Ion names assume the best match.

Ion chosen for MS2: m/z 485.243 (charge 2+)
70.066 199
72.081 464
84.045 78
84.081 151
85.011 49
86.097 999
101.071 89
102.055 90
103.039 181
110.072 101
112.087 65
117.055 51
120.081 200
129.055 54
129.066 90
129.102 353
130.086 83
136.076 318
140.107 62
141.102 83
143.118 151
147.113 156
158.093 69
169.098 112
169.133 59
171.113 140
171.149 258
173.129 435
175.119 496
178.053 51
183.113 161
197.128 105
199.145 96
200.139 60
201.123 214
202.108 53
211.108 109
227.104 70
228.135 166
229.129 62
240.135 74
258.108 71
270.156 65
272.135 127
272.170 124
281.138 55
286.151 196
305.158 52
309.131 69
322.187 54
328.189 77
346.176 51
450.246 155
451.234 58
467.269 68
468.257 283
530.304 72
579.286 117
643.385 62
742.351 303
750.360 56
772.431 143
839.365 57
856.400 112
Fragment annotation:
84.045 → imm. E-H2O
86.097 → imm. L/I
101.071 → imm. Q
102.055 → imm. E
112.087 → imm. R-NH3
120.081 → imm. F
136.076 → imm. Y
158.093 → y_1-NH3
175.119 → y_1
200.139 → a_2
211.108 → b_2-NH3
228.135 → b_2
305.158 → y_2-NH3
322.187 → y_2
450.246 → y_3
579.286 → y_4
742.351 → y_5
839.365 → y_6-NH3
856.400 → y_6
Top candidate: LNYEQFR (secure)
Modified residues: none | Calculated mass: 968.4716 Da | Explained intensity: 39% | Taxon: Saccharomyces cerevisiae

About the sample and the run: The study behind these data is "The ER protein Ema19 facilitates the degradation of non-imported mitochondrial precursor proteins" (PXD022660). The study's record names Chlamydomonas reinhardtii and Saccharomyces cerevisiae. Recorded for this sample: material: cell lysate; medium: full medium with 2% glucose; extract: GFP-Trap co-immunoprecipitation, on-bead tryptic digest. Protease for the digest: trypsin. Acquired on Q Exactive HF. Where isotope peaks gave a fragment's charge, it was converted to its singly charged m/z.